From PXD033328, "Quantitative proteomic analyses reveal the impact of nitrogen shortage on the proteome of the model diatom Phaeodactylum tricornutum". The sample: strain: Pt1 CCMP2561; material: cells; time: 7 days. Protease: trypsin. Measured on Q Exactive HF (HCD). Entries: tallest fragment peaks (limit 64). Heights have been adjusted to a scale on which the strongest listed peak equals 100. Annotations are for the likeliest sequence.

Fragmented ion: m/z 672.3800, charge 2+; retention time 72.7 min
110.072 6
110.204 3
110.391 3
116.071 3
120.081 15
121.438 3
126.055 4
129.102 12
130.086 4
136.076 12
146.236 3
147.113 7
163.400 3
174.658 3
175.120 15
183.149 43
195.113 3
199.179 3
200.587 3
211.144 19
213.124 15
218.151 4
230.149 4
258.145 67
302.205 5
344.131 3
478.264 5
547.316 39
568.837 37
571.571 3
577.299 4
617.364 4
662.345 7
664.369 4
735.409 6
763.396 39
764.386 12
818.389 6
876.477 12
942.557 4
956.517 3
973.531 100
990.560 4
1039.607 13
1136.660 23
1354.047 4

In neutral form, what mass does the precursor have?
The value is 1342.745 Da, the product of (m/z − 1.00728) and 2.

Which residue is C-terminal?
Arginine, written R.

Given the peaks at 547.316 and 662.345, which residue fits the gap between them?
Difference 115.029, in line with aspartate (D) (residue mass 115.027).

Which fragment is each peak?
y1 +R = 175.120, y5 = 547.316, y6 +D = 662.345, y7 +T = 763.396, y8 +L = 876.477, y9 +P = 973.531, b3 +SGL = 258.145, y9-NH3 = 956.517, y9-H2O^2 = 478.264, a3 = 230.149, LP-CO internal = 183.149, LP internal = 211.144

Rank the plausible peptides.
SGLLPLTDGTTLR
Conf.: confident, 99%

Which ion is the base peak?
The ion observed at m/z 973.531 is y9. It represents the last 9 residues (PLTDGTTLR), charge 1+.

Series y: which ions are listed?
y1, y5, y6, y7, y8 and y9.

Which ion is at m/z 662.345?
m/z 662.345: y6, the last 6 residues (DGTTLR), charge 1+.

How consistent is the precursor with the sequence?
Compared with the calculated m/z (672.3801), the error amounts to -0.1 ppm.